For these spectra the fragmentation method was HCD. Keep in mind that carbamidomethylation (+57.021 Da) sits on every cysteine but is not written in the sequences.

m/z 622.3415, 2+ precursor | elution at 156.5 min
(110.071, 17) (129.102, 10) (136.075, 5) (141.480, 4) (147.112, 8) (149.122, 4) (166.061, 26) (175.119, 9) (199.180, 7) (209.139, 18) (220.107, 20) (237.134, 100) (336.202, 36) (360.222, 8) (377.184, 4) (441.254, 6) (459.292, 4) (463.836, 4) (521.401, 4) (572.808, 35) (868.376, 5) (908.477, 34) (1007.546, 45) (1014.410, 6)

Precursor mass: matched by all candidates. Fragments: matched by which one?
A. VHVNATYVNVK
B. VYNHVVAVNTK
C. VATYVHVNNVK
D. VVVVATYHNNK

It is A, VHVNATYVNVK. Counting the matched b and y ions gives 8 for A, 3 for B, 3 for C and 2 for D.

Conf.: firm
Ion assignments:
147.112: y1+
360.222: y3+
459.292: y4+
908.477: y8+
1007.546: y9+
572.808: y10++
237.134: b2+
336.202: b3+
129.102: y1-H2O+
209.139: a2+
110.071: imm(H)
136.075: imm(Y)